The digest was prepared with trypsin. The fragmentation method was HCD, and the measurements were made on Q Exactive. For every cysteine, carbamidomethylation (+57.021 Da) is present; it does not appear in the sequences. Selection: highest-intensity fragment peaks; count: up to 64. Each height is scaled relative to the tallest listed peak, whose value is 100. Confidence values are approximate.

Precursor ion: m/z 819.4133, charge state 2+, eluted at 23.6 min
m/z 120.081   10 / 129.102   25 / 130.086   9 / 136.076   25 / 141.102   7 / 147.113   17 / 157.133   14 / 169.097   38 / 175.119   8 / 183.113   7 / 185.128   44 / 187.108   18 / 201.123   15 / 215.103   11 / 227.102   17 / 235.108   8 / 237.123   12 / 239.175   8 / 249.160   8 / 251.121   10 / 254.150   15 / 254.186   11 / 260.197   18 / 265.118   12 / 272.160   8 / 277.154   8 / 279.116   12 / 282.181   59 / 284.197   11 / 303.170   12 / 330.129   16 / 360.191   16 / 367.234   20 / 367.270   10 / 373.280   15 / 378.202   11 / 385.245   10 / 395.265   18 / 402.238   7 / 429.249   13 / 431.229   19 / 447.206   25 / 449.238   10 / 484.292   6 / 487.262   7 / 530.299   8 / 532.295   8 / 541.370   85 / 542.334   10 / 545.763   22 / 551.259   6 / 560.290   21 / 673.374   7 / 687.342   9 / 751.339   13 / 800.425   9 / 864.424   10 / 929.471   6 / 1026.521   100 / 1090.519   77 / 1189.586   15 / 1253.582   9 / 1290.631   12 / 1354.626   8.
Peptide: LAVTYPEIAEM(ox)QTR
Match confidence: confident, 99%
Other contenders: n/a
Chemical formula: C71H116N18O24S | Cleavages seen: 8 of 13 | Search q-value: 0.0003
Fragment matches: 175.119 y1, 551.259 y4, 751.339 y6, 864.424 y7, 1090.519 y9, 545.763 y9++, 1253.582 y10, 1354.626 y11, 185.128 b2, 284.197 b3, 385.245 b4, 487.262 y4-CH4SO, 687.342 y6-CH4SO, 800.425 y7-CH4SO, 929.471 y8-CH4SO, 1026.521 y9-CH4SO, 1189.586 y10-CH4SO, 1290.631 y11-CH4SO, 367.234 b4-H2O, 530.299 b5-H2O, 157.133 a2, 254.150 internal AVT-H2O, 272.160 internal AVT, 136.076 imm. Y